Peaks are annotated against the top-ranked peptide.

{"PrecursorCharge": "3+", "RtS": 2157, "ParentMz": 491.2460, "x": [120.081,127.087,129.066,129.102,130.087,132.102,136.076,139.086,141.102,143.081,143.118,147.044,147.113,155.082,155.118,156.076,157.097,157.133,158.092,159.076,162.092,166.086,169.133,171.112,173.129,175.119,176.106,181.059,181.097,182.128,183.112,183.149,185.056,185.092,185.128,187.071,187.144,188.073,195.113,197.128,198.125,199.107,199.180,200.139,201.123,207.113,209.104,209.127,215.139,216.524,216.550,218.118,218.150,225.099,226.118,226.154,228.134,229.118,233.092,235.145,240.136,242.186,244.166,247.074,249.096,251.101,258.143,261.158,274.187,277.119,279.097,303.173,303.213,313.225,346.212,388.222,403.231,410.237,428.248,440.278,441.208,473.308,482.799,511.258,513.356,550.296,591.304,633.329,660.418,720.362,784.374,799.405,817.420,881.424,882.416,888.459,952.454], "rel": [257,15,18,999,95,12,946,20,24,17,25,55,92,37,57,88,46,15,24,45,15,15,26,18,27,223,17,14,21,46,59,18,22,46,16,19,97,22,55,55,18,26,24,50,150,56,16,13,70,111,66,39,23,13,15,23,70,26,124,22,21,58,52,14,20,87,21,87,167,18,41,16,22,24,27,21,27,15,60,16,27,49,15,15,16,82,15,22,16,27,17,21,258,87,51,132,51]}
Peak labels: immonium F = 120.081, immonium Y = 136.076, y1-NH3 = 158.092, y1 = 175.119, a2 = 251.101, y2 = 274.187, b2 = 279.097, int. IKA = 313.225, y3 = 403.231, int. DIKA = 428.248, y7(2+) = 441.208, y4 = 550.296, b5 = 591.304, y6-CH4SO = 720.362, y6 = 784.374, y7-CH4SO = 817.420, y7 = 881.424, y8-CH4SO = 888.459, y8 = 952.454
Putative IDs:
- YDIKAPSM[Oxidation]FEVR | probable, 90%
Modifications: oxidation on M8 | Calculated mass: 1470.7177 Da | Intensity explained: 40% | Bond coverage: 8 of 11 | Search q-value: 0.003 | Observed mass: 1470.716 Da | Peptide ends: one end was not made by the enzyme | Order taken from the database: Y1-D2, I3-K4, S7-M8

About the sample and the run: Proteins were digested with trypsin. Instrument used: Q Exactive. Fragmentation used: HCD.